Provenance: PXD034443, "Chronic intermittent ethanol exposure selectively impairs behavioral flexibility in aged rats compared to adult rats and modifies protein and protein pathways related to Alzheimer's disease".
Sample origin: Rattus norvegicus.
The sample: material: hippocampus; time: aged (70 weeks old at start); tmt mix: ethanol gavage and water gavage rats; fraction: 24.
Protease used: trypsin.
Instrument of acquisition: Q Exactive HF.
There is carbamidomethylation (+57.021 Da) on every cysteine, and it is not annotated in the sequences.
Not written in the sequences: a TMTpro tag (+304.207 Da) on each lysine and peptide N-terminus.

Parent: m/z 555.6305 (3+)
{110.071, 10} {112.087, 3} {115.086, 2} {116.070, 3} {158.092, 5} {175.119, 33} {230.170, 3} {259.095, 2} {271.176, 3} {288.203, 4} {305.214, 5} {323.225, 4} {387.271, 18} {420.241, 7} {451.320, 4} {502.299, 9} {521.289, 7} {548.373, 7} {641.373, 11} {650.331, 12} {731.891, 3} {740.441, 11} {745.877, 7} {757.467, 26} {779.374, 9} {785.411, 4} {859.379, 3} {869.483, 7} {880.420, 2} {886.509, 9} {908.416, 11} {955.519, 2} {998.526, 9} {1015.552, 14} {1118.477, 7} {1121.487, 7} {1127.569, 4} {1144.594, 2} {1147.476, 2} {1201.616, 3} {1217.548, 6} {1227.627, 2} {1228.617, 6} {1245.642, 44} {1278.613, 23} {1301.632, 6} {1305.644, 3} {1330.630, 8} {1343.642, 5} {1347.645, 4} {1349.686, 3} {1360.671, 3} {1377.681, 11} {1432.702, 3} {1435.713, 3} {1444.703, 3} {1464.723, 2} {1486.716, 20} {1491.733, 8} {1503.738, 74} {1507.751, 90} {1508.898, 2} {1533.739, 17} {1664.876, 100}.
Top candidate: DTEEEVRDVIR (prob. 0.99)
Mods: only the fixed ones; Monoisotopic mass: 1663.8702 Da; Intensity explained: 55%; Backbone bonds with an ion: 9 of 10; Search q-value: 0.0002; From protein: Ryanodine receptor 2 (Ryr2, B0LPN4); Location: 3492-3502; Species: Rattus norvegicus; Precursor neutral mass: 1663.870 Da
Annotated peaks: 175.119 [y1], 288.203 [y2], 387.271 [y3], 502.299 [y4], 757.467 [y6], 886.509 [y7], 1015.552 [y8], 1144.594 [y9], 1245.642 [y10], 420.241 [b1], 521.289 [b2], 650.331 [b3], 779.374 [b4], 908.416 [b5], 1278.613 [b8], 1377.681 [b9], 158.092 [y1-NH3], 271.176 [y2-NH3], 641.373 [y5-NH3], 740.441 [y6-NH3], 869.483 [y7-NH3], 998.526 [y8-NH3], 1127.569 [y9-NH3], 1227.627 [y10-H2O], 1228.617 [y10-NH3], 880.420 [a5], 1349.686 [a9], 1664.876 [p], 112.087 [immonium R-NH3], 305.214 [whole tag]